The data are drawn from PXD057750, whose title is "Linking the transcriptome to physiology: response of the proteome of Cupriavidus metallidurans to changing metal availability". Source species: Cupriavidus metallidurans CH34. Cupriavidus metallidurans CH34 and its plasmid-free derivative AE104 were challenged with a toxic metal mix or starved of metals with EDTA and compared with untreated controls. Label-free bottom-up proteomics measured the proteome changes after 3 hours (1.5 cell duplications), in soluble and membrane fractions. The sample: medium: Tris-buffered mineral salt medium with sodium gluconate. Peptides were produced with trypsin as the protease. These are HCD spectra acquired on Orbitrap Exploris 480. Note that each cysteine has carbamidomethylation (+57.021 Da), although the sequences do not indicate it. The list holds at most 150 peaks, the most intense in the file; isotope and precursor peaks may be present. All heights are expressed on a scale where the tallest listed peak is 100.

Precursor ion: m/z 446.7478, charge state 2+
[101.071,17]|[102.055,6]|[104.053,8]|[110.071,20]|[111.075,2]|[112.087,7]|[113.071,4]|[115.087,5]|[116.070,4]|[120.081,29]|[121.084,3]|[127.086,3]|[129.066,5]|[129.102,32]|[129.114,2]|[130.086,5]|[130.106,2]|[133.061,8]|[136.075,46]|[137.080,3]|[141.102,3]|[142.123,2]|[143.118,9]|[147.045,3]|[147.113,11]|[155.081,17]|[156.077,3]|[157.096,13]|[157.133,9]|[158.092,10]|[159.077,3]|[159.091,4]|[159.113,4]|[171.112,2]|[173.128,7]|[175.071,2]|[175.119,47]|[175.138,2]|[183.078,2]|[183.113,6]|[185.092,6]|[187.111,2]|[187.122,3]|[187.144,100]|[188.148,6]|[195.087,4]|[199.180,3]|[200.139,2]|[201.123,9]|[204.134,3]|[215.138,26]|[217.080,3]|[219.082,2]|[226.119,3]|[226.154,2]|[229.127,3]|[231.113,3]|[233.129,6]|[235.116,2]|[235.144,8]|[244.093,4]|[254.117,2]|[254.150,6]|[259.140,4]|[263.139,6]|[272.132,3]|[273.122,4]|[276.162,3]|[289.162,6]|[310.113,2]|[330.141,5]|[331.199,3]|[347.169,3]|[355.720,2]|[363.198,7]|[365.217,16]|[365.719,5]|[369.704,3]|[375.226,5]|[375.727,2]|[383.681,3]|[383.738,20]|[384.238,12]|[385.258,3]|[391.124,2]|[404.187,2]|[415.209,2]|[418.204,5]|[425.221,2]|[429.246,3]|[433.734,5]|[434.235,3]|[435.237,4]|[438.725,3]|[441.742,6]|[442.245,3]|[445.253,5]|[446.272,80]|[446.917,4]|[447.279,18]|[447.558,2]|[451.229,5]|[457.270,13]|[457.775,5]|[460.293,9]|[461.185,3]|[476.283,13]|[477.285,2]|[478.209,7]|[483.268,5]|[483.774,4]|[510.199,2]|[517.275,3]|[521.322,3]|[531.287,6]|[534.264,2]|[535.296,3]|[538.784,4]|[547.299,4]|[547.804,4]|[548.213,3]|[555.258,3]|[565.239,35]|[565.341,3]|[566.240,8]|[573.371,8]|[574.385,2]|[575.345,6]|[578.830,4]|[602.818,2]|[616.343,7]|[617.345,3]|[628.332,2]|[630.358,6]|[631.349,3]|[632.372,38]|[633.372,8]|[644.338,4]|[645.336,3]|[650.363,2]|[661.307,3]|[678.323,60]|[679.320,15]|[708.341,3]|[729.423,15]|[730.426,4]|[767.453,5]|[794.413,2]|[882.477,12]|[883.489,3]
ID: YPGVLSTR (99%)
Intensity explained: 20%
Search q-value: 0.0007
From protein: Peptide methionine sulfoxide reductase MsrA (msrA, Q1LEK7)
Residues: 25-32
Species: Cupriavidus metallidurans
Observed mass: 891.481 Da
Peak assignments:
  112.087 immonium R-17
  129.114 immonium R
  136.075 immonium Y
  137.080 immonium Y isotope
  158.092 y1-17
  175.119 y1
  233.129 a2
  254.150 int(PGV)
  259.140 y2-17
  363.198 y3
  365.217 y7^2+
  365.719 y7^2+ isotope
  476.283 y4
  477.285 y4 isotope
  575.345 y5
  632.372 y6
  633.372 y6 isotope
  729.423 y7
  730.426 y7 isotope
Probable co-eluting peptide: TIISMGDR [z=2] - b2 215.138, y3 347.169, y4 478.209, y5 565.239, y6 678.323